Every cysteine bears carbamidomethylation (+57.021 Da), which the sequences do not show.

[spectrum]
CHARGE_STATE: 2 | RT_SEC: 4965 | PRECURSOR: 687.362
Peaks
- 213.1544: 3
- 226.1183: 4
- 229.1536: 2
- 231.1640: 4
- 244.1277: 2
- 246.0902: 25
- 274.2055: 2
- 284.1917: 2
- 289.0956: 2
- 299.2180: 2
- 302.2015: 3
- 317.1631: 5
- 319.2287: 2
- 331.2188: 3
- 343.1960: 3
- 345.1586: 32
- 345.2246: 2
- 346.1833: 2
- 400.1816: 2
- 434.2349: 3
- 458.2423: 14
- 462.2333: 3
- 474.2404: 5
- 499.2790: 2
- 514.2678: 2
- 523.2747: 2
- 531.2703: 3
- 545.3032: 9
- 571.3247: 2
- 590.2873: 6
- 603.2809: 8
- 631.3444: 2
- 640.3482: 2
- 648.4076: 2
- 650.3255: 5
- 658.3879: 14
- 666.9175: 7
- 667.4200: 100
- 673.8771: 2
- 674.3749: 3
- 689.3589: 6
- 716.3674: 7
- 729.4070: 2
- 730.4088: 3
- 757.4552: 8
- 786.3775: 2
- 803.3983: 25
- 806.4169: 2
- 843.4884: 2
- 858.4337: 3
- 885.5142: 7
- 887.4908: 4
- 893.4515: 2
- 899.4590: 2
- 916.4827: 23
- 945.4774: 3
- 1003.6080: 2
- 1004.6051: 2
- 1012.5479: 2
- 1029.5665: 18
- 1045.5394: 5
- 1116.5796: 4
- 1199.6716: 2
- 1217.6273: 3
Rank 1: [+43.0058]-MAVILSLEQGNR (confidence 0.99)
PTMs: carbamylation on the N-terminus
Molecular formula: C57H100N18O19S
Share of listed intensity explained: 40%
From protein: TP53-binding protein 1 (TP53BP1, Q12888)
Taxon: Homo sapiens
Observed mass: 1372.709 Da
Residues the ladder does not order: G10-R12
Identified fragments: 246.0902 = b2, 317.1631 = a3, 345.1586 = b3, 346.1833 = y3, 458.2423 = b4, 474.2404 = y4, 571.3247 = b5, 603.2809 = y5, 640.3482 = b6-H2O, 716.3674 = y6, 786.3775 = y7-NH3, 803.3983 = y7, 899.4590 = y8-NH3, 916.4827 = y8, 1012.5479 = y9-NH3, 1029.5665 = y9, 1199.6716 = y11

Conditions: The sample was obtained from Homo sapiens. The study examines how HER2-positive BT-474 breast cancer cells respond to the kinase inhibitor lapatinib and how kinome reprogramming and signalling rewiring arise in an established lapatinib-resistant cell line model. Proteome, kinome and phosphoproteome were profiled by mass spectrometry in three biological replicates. Digestion: trypsin. The technique used to fragment the peptides was HCD.